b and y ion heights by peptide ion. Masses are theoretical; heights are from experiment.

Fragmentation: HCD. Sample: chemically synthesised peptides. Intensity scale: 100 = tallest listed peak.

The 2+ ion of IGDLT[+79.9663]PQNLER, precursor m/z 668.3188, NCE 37
171.113 7 b2
175.119 19 y1
286.140 36 b3
304.162 7 y2
378.704 8 y6^2
417.246 6 y3
531.289 10 y4
659.347 14 y5
756.400 100 y6
919.392 2 b8

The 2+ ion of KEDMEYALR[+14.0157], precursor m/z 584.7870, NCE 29
189.135 14 y1
258.145 9 b2
302.219 4 y2
373.172 11 b3
373.256 10 y3
456.218 2 y7^2
504.212 3 b4
536.319 28 y4
633.255 4 b5
665.362 27 y5
796.402 38 y6
867.355 3 b7
911.429 98 y7
980.439 4 b8
1040.472 100 y8

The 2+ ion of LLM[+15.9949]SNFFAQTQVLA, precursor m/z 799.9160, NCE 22
203.139 100 y2
302.207 27 y3
430.266 19 y4
531.314 23 y5
722.354 62 b6
730.409 23 y7
869.423 46 b7
877.478 19 y8
940.460 35 b8
1068.518 62 b9
1297.625 50 b11
1396.693 50 b12